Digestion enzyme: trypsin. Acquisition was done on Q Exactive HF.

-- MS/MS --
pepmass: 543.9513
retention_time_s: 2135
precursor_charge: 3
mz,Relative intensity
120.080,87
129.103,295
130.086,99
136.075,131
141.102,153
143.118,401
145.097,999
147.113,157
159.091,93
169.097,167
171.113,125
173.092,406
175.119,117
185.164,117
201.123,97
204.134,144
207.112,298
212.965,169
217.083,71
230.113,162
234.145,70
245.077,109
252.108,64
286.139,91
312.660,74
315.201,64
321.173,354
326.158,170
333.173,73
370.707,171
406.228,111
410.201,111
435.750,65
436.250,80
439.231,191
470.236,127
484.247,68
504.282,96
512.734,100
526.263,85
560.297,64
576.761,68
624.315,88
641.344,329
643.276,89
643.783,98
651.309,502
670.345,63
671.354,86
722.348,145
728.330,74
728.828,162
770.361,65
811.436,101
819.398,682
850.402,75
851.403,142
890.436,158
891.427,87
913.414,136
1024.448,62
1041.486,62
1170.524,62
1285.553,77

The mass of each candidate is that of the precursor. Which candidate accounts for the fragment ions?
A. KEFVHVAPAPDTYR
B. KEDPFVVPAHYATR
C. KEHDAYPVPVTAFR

The answer is A. The counts of b and y ions that match are 14 for A, 1 for B and 1 for C.

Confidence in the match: 99%
Peak assignments: {"819.398": "y7", "651.309": "y5", "321.173": "b5++", "641.344": "b5", "439.231": "y3", "370.707": "b6++", "326.158": "y5++", "890.436": "y8", "722.348": "y6", "136.075": "immonium Y", "175.119": "y1", "406.228": "b7++", "410.201": "y7++", "811.436": "b7", "504.282": "b4", "624.315": "b5-NH3", "120.080": "immonium F", "312.660": "b5-NH3++"}